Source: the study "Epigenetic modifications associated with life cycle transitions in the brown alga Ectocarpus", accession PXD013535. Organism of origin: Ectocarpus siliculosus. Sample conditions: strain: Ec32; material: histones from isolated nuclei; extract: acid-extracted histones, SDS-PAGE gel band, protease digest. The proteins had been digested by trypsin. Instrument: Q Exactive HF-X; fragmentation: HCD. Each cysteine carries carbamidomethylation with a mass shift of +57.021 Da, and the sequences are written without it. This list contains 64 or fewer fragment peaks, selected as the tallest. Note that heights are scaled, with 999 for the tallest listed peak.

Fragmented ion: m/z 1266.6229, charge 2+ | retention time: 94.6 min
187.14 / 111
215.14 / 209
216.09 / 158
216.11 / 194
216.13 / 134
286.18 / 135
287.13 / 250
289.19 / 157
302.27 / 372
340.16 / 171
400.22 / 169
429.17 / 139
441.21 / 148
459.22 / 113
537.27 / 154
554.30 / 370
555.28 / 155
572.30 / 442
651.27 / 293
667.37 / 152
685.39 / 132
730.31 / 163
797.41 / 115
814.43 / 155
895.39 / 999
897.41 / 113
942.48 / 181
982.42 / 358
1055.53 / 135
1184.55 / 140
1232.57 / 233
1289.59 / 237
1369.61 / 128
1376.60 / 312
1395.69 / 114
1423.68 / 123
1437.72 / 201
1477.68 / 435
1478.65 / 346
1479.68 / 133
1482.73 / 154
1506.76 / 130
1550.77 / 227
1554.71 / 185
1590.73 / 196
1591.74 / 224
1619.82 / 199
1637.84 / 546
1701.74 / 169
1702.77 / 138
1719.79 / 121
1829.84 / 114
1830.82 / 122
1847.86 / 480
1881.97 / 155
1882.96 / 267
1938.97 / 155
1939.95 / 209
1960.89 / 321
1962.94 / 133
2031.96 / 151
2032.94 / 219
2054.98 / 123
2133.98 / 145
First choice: LTGQTAIEQLTSGHLSPFGDGQGAF, very high
Modified residues: none
Molecular formula: C111H170N30O38
Theoretical neutral mass: 2531.2292 Da
Share of listed intensity explained: 62%
Cleavages seen: 16 of 24
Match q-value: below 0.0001
Organism: Ectocarpus siliculosus
Peaks accounted for: 187.14 a_2 | 215.14 b_2 | 286.18 int. TAI | 287.13 int. TGQ | 400.22 b_4 | 554.30 b_6-H2O | 555.28 b_6-NH3 | 572.30 b_6 | 651.27 y_7 | 667.37 b_7-H2O | 685.39 b_7 | 797.41 b_8-NH3 | 814.43 b_8 | 895.39 y_9 | 942.48 b_9 | 982.42 y_10 | 1232.57 y_12 | 1289.59 y_13 | 1376.60 y_14 | 1437.72 b_14 | 1477.68 y_15 | 1590.73 y_16 | 1591.74 y_16 M+1 | 1619.82 b_16-H2O | 1637.84 b_16 | 1829.84 y_18-H2O | 1830.82 y_18-NH3 | 1847.86 y_18 | 1881.97 b_18 | 1882.96 b_18 M+1 | 1938.97 b_19 | 1939.95 b_19 M+1 | 2031.96 y_20